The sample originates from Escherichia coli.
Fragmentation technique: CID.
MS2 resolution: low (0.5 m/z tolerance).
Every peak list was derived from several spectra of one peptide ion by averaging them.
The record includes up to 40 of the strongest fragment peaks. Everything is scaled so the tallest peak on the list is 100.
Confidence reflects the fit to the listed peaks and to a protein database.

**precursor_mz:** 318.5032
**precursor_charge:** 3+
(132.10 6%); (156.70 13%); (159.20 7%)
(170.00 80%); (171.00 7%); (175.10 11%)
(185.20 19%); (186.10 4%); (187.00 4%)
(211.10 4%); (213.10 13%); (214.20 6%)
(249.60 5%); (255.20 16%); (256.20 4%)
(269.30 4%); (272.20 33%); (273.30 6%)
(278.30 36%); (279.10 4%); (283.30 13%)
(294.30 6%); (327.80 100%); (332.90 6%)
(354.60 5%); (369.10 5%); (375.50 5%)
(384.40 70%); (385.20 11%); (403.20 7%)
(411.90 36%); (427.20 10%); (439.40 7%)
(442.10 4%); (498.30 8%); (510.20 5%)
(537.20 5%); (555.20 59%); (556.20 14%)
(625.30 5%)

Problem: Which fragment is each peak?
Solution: 327.80 -> y6^2+, 384.40 -> y7^2+, 555.20 -> y5, 278.30 -> y5^2+, 272.20 -> a2, 255.20 -> b5-18^2+, 556.20 -> y5 isotope, 156.70 -> y2^2+, 213.10 -> y6-18^3+ or y6-17^3+, 175.10 -> y1, 427.20 -> y3, 498.30 -> y4, 249.60 -> y4^2+

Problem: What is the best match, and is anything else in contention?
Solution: WLVGADHR
Confidence in the match: firm